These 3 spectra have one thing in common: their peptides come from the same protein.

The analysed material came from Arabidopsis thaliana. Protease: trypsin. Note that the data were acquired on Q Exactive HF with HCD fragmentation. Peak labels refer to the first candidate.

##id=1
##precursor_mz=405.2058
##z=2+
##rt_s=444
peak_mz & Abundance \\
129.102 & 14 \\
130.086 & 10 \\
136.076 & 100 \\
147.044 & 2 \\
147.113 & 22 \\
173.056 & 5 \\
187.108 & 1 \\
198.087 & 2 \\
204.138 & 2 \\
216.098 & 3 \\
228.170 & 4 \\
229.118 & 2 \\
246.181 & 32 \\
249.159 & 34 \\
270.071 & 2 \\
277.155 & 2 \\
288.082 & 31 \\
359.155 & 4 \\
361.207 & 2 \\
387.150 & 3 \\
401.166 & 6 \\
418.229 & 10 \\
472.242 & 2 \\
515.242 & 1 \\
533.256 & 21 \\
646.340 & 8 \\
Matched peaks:
147.113,y1
246.181,y2
361.207,y3
418.229,y4
533.256,y5
646.340,y6
277.155,b2
129.102,y1-H2O
130.086,y1-NH3
228.170,y2-H2O
515.242,y5-H2O
249.159,a2
173.056,int DG
229.118,int ID
288.082,int DGD
387.150,int DGDV
401.166,int IDGD
136.076,Y immonium
Putative IDs:
  YIDGDVK | 0.99

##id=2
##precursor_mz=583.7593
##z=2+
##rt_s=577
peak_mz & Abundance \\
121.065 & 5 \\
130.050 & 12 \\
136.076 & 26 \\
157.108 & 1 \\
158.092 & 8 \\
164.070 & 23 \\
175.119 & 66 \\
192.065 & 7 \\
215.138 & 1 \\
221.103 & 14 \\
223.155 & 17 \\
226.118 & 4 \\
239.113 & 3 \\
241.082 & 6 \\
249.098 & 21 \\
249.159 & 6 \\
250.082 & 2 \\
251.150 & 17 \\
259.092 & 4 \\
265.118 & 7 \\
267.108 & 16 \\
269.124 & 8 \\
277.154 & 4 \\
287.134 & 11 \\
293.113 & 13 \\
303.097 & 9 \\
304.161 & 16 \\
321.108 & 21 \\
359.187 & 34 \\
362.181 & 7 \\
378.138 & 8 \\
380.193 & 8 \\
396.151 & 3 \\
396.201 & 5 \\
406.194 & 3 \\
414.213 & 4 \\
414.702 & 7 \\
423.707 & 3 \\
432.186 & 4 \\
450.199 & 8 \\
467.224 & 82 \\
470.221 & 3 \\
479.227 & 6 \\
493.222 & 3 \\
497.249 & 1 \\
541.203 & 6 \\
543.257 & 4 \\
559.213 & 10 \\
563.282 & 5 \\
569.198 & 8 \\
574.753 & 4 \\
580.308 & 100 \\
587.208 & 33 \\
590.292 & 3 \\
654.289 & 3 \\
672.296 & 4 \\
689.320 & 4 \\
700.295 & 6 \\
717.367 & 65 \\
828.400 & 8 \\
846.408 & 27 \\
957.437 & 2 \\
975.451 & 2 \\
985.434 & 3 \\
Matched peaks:
175.119,y1
304.161,y2
467.224,y3
580.308,y4
717.367,y5
359.187,y5++
846.408,y6
423.707,y6++
975.451,y7
192.065,b1
321.108,b2
587.208,b4
700.295,b5
432.186,b6++
157.108,y1-H2O
158.092,y1-NH3
287.134,y2-NH3
450.199,y3-NH3
563.282,y4-NH3
828.400,y6-H2O
414.702,y6-H2O++
957.437,y7-H2O
479.227,y7-H2O++
303.097,b2-H2O
569.198,b4-H2O
164.070,a1
293.113,a2
559.213,a4
672.296,a5
574.753,parent-H2O++
223.155,int HL-CO
239.113,int EH-CO
241.082,int EE-H2O
249.098,int EH-H2O
249.159,int LY-CO
251.150,int HL
259.092,int EE
267.108,int EH
277.154,int LY
362.181,int EHL-H2O
378.138,int EEH-H2O
380.193,int EHL
396.151,int EEH
406.194,int LYE
414.213,int HLY
543.257,int EHLY
136.076,Y immonium
Putative IDs:
  [Formyl]-YEEHLYER | 0.90

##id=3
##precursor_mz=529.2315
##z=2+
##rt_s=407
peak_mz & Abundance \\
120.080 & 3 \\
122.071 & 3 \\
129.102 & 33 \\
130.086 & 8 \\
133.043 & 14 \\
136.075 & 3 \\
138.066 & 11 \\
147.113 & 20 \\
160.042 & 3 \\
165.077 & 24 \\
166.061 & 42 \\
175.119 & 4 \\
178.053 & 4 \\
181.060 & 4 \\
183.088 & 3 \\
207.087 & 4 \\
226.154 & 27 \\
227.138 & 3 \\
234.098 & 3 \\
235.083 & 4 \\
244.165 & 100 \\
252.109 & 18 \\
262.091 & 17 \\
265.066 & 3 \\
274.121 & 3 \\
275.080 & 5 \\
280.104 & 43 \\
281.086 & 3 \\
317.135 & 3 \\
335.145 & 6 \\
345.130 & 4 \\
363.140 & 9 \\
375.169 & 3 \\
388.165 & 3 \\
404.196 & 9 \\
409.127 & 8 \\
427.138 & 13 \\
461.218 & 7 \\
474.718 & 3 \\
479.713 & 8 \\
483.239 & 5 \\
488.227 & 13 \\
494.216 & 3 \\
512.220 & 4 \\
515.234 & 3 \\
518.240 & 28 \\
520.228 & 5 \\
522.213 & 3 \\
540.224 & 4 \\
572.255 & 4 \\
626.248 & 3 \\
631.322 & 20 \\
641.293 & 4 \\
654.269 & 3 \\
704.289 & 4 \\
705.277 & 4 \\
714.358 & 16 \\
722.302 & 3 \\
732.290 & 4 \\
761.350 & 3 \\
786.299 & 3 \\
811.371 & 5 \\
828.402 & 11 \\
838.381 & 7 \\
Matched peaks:
147.113,y1
244.165,y2
404.196,y3
461.218,y4
518.240,y5
631.322,y6
166.061,b1
280.104,b2
427.138,b3
540.224,b4
654.269,b6
129.102,y1-H2O
130.086,y1-NH3
226.154,y2-H2O
227.138,y2-NH3
714.358,y7-CH4SO
828.402,y8-CH4SO
262.091,b2-H2O
363.140,b3-CH4SO
409.127,b3-H2O
522.213,b4-H2O
138.066,a1
252.109,a2
520.228,parent-H2O++
275.080,int GGC[Carbamidomethyl]
375.169,int NM[Oxidation]L
388.165,int LGGC[Carbamidomethyl]
133.043,C(cam) immonium
Putative IDs:
  [Formyl]-HNM[Oxidation]LGGC[Carbamidomethyl]PK | 0.90

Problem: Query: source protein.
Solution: Glutathione S-transferase class-mu 26 kDa isozyme (P08515, Schistosoma japonicum).

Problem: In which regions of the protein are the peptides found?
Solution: YEEHLYER (28-35), YIDGDVK (58-64), HNMLGGCPK (79-87).

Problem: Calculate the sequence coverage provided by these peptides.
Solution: 24 of 218 amino acid residues (11%).